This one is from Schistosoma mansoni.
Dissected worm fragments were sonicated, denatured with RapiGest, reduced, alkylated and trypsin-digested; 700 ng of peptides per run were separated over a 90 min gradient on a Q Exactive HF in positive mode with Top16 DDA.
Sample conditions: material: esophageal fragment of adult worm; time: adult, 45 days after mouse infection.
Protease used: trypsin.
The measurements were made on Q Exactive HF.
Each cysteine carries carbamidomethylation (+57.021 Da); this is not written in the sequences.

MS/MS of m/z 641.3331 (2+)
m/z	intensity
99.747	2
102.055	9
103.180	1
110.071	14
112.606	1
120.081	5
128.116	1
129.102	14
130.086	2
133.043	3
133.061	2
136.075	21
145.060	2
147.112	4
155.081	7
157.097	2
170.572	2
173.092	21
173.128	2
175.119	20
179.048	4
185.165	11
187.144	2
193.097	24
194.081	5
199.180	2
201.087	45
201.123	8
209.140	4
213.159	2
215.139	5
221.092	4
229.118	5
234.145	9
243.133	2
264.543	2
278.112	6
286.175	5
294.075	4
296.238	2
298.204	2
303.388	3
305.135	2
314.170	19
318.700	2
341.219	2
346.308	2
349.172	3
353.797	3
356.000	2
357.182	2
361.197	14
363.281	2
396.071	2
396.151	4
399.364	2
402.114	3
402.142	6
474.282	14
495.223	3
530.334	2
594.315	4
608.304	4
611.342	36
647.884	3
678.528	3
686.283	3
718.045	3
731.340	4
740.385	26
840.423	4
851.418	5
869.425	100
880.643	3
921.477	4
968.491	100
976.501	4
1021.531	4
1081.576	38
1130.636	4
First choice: AEIVEEHLWR
Estimated confidence: 99%
Monoisotopic mass: 1280.6513 Da | Precursor error: +0.2 ppm | Intensity explained: 70% | Backbone bonds with an ion: 8 of 9 | Neutral mass: 1280.652 Da
Ions assigned: 102.055 [imm(E)] | 110.071 [imm(H)] | 173.092 [a_2] | 175.119 [y_1] | 185.165 [int. IV-CO] | 201.087 [b_2] | 201.123 [int. VE-CO] | 213.159 [int. IV] | 215.139 [int. EI-CO] | 229.118 [int. VE] | 243.133 [int. EI] | 286.175 [a_3] | 314.170 [b_3] | 361.197 [y_2] | 396.151 [int. EEH] | 474.282 [y_3] | 495.223 [int. VEEH] | 594.315 [y_4-NH3] | 611.342 [y_4] | 740.385 [y_5] | 851.418 [y_6-H2O] | 869.425 [y_6] | 968.491 [y_7] | 1081.576 [y_8]